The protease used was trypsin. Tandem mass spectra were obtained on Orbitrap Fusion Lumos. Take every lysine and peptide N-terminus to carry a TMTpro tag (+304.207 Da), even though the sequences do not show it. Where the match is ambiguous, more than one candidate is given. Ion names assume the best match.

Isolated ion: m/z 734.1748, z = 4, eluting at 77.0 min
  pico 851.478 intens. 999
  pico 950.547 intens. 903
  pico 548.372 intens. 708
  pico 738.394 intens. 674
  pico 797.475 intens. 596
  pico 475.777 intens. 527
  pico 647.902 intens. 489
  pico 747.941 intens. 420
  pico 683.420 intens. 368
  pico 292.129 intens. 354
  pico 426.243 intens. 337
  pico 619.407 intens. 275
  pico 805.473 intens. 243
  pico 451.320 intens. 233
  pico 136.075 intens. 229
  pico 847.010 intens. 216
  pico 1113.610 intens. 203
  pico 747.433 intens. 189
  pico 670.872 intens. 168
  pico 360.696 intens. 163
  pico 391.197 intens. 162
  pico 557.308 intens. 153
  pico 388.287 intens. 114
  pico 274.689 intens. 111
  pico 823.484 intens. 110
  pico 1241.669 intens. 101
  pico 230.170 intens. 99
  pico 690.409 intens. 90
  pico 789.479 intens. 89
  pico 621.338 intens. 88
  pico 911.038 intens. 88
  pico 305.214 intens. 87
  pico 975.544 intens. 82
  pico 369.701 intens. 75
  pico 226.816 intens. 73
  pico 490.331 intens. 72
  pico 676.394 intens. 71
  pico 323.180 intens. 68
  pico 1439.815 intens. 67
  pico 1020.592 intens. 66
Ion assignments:
* 451.320 = y1
* 548.372 = y2
* 274.689 = y2^2+
* 619.407 = y3
* 805.473 = y5
* 647.902 = y7^2+
* 683.420 = y8^2+
* 747.941 = y9^2+
* 797.475 = y10^2+
* 847.010 = y11^2+
* 911.038 = y12^2+
* 738.394 = b5
* 851.478 = b6
* 950.547 = b7
* 1113.610 = b8
* 1241.669 = b9
* 1439.815 = b11
* 823.484 = a6
* 292.129 = int(YQ)
* 391.197 = int(VYQ)
* 490.331 = int(GK)
* 676.394 = int(GKGE)
* 690.409 = int(EAGK)
* 136.075 = Y immonium
* 305.214 = intact tag
Interpretation: TSSTGLVYQVVEAGKGEAPK [99%]
Backbone bonds with an ion: 13 of 19; Order not shown by the fragments: T1-G5, G14-K15, G16-E17